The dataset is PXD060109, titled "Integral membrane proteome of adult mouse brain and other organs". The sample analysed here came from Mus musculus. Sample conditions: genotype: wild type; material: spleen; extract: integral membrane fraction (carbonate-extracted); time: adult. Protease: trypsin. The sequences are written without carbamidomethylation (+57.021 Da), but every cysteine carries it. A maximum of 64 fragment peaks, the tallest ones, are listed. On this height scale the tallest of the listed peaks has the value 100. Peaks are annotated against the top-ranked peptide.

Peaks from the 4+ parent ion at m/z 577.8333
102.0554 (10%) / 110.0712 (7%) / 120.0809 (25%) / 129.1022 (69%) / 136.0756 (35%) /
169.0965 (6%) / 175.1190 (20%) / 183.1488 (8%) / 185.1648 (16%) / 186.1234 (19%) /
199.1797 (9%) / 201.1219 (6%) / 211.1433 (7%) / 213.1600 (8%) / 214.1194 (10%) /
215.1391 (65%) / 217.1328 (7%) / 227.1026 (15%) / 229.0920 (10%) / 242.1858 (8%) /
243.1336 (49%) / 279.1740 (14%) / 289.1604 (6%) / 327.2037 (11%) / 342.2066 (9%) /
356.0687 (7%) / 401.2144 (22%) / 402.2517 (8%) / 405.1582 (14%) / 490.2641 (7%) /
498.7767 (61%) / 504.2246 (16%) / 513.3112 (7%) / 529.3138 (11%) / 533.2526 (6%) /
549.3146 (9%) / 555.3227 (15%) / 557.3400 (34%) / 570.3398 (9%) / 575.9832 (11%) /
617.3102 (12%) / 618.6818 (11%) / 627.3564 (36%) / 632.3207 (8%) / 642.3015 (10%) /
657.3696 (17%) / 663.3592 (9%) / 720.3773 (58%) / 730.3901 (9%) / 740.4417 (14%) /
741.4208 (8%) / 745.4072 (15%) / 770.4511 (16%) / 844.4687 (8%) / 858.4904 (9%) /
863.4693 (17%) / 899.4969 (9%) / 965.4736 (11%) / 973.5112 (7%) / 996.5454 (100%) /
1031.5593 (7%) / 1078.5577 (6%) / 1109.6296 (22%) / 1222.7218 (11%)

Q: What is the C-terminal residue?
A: Arginine, i.e. R.

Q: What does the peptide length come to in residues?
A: Peptide length = 19 residues.

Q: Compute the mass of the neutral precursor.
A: 2307.304 Da. Working: subtract the proton mass 1.00728 from the m/z, then multiply by 4.

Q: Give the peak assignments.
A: y1 +R (175.1190), y3 +PE (401.2144), y4 +K (529.3138), y5 +Q (657.3696), y6 +I (770.4511), y7 +E (899.4969), y8 +P (996.5454), y8^2+ (498.7767), y9 +L (1109.6296), y9^2+ (555.3227), y10 +I (1222.7218), y12^2+ +CV (741.4208), y14^2+ +PF (863.4693), y14^3+ (575.9832), y15^3+ +K (618.6818), b2 +LE (243.1336), b3 +V (342.2066), y8-NH3^2+ (490.2641), a2 (215.1391), int LP-CO (183.1488), int VI-CO (185.1648), int LP (211.1433), int VI (213.1600), int PE (227.1026), int IK (242.1858), int PFC (405.1582), int PFCV (504.2246), int KPFC (533.2526), int PFCVI (617.3102), imm E (102.0554), imm F (120.0809)

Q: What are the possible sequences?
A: LEVIKPFCVILPEIQKPER
Estimated probability: 99%

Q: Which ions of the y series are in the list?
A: y1, y3, y4, y5, y6, y7, y8, y9, y10, y12, y14 and y15.

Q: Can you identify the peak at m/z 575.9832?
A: The ion at m/z 575.9832 is y14^3+, corresponding to the last 14 residues (PFCVILPEIQKPER), charge 3+.